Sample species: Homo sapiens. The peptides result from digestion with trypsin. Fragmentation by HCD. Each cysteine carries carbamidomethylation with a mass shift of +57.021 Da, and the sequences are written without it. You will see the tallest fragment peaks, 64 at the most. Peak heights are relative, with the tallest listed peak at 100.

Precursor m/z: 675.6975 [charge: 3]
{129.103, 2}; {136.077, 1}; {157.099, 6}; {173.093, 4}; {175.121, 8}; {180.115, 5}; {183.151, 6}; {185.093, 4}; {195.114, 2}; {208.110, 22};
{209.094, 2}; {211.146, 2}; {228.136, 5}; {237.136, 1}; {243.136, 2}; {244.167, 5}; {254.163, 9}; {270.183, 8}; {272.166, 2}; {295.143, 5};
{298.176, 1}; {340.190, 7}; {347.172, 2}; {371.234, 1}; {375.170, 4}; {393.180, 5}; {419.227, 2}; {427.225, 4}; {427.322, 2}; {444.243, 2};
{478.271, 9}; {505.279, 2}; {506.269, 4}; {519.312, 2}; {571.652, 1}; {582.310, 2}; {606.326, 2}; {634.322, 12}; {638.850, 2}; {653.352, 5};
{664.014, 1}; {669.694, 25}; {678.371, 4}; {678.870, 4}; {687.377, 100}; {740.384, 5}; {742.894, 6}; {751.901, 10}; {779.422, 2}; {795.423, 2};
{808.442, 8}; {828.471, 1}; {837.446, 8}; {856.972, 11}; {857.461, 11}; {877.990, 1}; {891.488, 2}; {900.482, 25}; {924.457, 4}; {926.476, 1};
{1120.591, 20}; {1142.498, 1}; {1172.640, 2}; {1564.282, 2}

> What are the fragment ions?
175.12 y(1) | 582.31 y(4) | 653.35 y(5) | 740.38 y(6) | 837.45 y(7) | 419.23 y(7)²⁺ | 924.46 y(8) | 1120.59 y(10) | 638.85 y(11)²⁺ | 687.38 y(12)²⁺ | 751.90 y(13)²⁺ | 808.44 y(14)²⁺ | 856.97 y(15)²⁺ | 571.65 y(15)³⁺ | 900.48 y(16)²⁺ | 678.37 y(12)-H2O²⁺ | 678.87 y(12)-NH3²⁺ | 742.89 y(13)-H2O²⁺ | 891.49 y(16)-H2O²⁺ | 208.11 b(2)-H2O | 209.09 b(2)-NH3 | 295.14 b(3)-H2O | 393.18 b(4)-NH3 | 505.28 b(5)-H2O | 506.27 b(5)-NH3 | 634.32 b(6)-H2O | 444.24 b(8)-H2O²⁺ | 669.69 precursor-H2O³⁺ | 157.10 internal PS-CO | 183.15 internal PL-CO | 185.09 internal PS | 211.15 internal PL | 243.14 internal LE | 254.16 internal PR | 340.19 internal PLE | 427.23 internal SPLE | 136.08 imm(Y)

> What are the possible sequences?
QPSPLEPRPVSPSAYMLR, confident, 99%